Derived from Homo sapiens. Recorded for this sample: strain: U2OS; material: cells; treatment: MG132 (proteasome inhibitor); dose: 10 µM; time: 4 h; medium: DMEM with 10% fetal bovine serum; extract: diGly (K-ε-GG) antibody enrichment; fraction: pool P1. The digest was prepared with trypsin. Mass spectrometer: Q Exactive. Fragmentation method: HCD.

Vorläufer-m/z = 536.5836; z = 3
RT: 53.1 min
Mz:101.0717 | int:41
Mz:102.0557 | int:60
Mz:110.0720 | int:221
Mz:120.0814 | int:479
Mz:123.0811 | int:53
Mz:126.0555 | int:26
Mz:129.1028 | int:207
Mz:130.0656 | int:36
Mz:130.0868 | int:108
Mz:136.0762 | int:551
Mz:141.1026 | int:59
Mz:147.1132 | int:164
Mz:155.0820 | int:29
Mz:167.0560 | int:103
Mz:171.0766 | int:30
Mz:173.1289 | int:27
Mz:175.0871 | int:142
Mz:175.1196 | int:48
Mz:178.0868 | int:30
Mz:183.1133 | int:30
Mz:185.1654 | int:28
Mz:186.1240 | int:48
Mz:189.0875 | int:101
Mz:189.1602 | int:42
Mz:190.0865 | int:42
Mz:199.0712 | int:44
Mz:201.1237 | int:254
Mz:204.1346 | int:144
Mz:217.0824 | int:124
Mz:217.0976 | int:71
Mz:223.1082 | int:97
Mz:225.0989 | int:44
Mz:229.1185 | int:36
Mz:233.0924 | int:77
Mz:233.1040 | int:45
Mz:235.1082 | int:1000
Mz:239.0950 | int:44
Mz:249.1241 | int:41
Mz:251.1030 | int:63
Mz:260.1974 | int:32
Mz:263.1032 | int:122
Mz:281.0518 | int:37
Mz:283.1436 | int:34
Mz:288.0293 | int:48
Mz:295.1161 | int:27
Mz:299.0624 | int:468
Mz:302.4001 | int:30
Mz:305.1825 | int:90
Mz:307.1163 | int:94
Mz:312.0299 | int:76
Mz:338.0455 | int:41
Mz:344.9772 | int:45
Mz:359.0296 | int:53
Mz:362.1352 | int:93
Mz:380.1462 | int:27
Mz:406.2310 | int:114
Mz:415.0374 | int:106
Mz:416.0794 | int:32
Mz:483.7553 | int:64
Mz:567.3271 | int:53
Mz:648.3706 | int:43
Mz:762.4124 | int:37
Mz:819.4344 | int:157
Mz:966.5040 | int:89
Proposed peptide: DFYSEFGNK[GG]TTGK, probability 99%
Monoisotopic mass: 1606.7264 Da
Mass error: +1.6 ppm
Cleavages seen: 9 of 12
Source protein: Nischarin (NISCH, Q9Y2I1)
Protein positions: 1291-1303
Taxon: Homo sapiens
Order taken from the database: D1-F2, Y3-E5
Ion assignments:
Mz:101.0717 | int:41 | label:unknown
Mz:102.0557 | int:60 | label:immonium E
Mz:110.0720 | int:221 | label:unknown
Mz:120.0814 | int:479 | label:immonium F
Mz:123.0811 | int:53 | label:unknown
Mz:126.0555 | int:26 | label:unknown
Mz:129.1028 | int:207 | label:y1-H2O
Mz:130.0656 | int:36 | label:unknown
Mz:130.0868 | int:108 | label:y1-NH3
Mz:136.0762 | int:551 | label:immonium Y
Mz:141.1026 | int:59 | label:unknown
Mz:147.1132 | int:164 | label:y1
Mz:155.0820 | int:29 | label:unknown
Mz:167.0560 | int:103 | label:unknown
Mz:171.0766 | int:30 | label:unknown
Mz:173.1289 | int:27 | label:unknown
Mz:175.0871 | int:142 | label:unknown
Mz:175.1196 | int:48 | label:unknown
Mz:178.0868 | int:30 | label:unknown
Mz:183.1133 | int:30 | label:unknown
Mz:185.1654 | int:28 | label:unknown
Mz:186.1240 | int:48 | label:y2-H2O
Mz:189.0875 | int:101 | label:internal-SE-CO
Mz:189.1602 | int:42 | label:unknown
Mz:190.0865 | int:42 | label:unknown
Mz:199.0712 | int:44 | label:internal-SE-H2O
Mz:201.1237 | int:254 | label:unknown
Mz:204.1346 | int:144 | label:y2
Mz:217.0824 | int:124 | label:internal-SE
Mz:217.0976 | int:71 | label:unknown
Mz:223.1082 | int:97 | label:internal-YS-CO
Mz:225.0989 | int:44 | label:unknown
Mz:229.1185 | int:36 | label:unknown
Mz:233.0924 | int:77 | label:internal-YS-H2O
Mz:233.1040 | int:45 | label:unknown
Mz:235.1082 | int:1000 | label:a2
Mz:239.0950 | int:44 | label:unknown
Mz:249.1241 | int:41 | label:unknown
Mz:251.1030 | int:63 | label:internal-YS
Mz:260.1974 | int:32 | label:unknown
Mz:263.1032 | int:122 | label:b2
Mz:281.0518 | int:37 | label:unknown
Mz:283.1436 | int:34 | label:unknown
Mz:288.0293 | int:48 | label:unknown
Mz:295.1161 | int:27 | label:unknown
Mz:299.0624 | int:468 | label:unknown
Mz:302.4001 | int:30 | label:unknown
Mz:305.1825 | int:90 | label:y3
Mz:307.1163 | int:94 | label:unknown
Mz:312.0299 | int:76 | label:unknown
Mz:338.0455 | int:41 | label:unknown
Mz:344.9772 | int:45 | label:unknown
Mz:359.0296 | int:53 | label:unknown
Mz:362.1352 | int:93 | label:internal-YSE-H2O
Mz:380.1462 | int:27 | label:internal-YSE
Mz:406.2310 | int:114 | label:y4
Mz:415.0374 | int:106 | label:unknown
Mz:416.0794 | int:32 | label:unknown
Mz:483.7553 | int:64 | label:y8++
Mz:567.3271 | int:53 | label:unknown
Mz:648.3706 | int:43 | label:y5
Mz:762.4124 | int:37 | label:y6
Mz:819.4344 | int:157 | label:y7
Mz:966.5040 | int:89 | label:y8